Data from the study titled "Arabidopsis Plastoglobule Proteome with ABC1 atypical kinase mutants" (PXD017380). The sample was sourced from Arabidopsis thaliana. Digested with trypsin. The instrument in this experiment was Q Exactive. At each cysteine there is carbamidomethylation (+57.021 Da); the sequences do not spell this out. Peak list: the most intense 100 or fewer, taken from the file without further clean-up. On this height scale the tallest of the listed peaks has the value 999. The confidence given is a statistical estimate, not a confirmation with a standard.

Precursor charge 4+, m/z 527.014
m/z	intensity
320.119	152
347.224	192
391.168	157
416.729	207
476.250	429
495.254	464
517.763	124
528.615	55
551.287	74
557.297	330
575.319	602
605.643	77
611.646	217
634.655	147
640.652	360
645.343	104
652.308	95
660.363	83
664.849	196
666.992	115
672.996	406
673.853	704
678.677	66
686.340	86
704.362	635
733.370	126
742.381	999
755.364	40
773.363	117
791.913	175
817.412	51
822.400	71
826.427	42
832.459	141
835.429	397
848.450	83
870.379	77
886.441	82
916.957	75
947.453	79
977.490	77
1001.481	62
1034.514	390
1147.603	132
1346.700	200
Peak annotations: none made
Possible peptides: unassigned
Neutral mass: 2104.027 Da